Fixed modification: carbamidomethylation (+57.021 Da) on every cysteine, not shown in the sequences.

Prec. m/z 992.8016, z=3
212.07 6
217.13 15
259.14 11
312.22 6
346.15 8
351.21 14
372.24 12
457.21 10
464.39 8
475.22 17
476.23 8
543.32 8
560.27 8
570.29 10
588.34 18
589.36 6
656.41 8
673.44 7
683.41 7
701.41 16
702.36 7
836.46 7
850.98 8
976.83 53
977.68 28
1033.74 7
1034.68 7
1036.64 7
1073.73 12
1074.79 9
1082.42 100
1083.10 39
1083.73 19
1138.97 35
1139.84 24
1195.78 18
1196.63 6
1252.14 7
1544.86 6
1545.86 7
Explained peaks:
ion	m/z
y3 +GFK	351.21
y4 +I	464.39
y7 +ENE	836.46
y9 +AE	1036.64
y13	1544.86
y16²⁺ +PYF	976.83
y17²⁺ +N	1033.74
y18²⁺ +P	1082.42
y19²⁺ +L	1138.97
b2 +SE	217.13
b3 +E	346.15
b4 +E	475.22
b5 +L	588.34
b6 +L	701.41
b4-H2O	457.21
b5-H2O	570.29
b6-H2O	683.41
a5	560.27
a6	673.44
b5 isotope	589.36
b6 isotope	702.36
y13 isotope	1545.86
Leading candidate: SEEELLLPNPYFHQQDAEENEIGFK
Certainty: high
Calculated mass: 2975.3825 Da; Cleavages seen: 13 of 24; Protein match: Trypsin domain-containing protein (TGME49_262920, S8F4S0); Measured neutral mass: 2975.383 Da; Order not fixed by the main ion series: S1-E2, P10-F12, H13-D16, A17-E18, E19-E21, G23-K25

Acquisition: The analysed material came from Toxoplasma gondii. Cryo-EM structures of the Toxoplasma gondii conoid complexes were determined and conoid proteins identified. Proteomics of isolated conoid preparations (gel-separated, pooled sections) supported protein identification; a single run is deposited. Peptides were produced with trypsin as the protease. Data acquired on Orbitrap Eclipse. Fragment tolerance: 0.5 m/z.